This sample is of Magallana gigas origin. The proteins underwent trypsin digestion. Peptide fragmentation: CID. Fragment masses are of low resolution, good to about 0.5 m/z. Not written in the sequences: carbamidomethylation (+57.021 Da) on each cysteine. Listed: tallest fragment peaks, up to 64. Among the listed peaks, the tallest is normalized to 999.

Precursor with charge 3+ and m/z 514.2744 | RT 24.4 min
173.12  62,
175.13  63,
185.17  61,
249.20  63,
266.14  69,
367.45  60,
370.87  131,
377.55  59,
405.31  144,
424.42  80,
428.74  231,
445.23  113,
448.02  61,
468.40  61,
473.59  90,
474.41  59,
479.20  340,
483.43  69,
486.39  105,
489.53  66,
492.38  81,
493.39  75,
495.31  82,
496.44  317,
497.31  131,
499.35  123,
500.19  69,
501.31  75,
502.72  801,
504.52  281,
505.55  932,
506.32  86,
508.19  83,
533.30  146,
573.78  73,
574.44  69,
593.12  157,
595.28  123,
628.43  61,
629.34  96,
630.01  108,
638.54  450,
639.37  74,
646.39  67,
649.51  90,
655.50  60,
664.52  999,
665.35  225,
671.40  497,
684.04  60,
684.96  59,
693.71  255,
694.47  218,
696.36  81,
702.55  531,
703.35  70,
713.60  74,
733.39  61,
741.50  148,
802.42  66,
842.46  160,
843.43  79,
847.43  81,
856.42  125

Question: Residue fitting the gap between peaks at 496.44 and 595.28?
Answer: gap=98.84; residue=valine (V); residue mass=99.07

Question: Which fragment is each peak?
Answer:
  702.55 y12++
  638.54 y11++
  479.20 b4-NH3
  496.44 b4
  533.30 y4
  405.31 y3
  497.31 b4 M+1
  595.28 b5
  847.43 y7
  424.42 y7++
  266.14 b2
  646.39 y5
  175.13 y1
  733.39 y6
  628.43 y5-H2O
  684.04 b12++

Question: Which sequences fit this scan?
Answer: HQETVVNSLKTER
Estimated probability: 0.99
Alternatives: nothing close

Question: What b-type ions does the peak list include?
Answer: b2, b4, b5 and b12.

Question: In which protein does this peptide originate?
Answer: AP-2 complex subunit alpha (CGI_10019472, K1QAB1), residues 408 to 420; number of other genes with the same peptide: 1.

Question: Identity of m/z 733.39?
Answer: m/z 733.39 is identified as y6, representing the last 6 residues (SLKTER), charge 1+.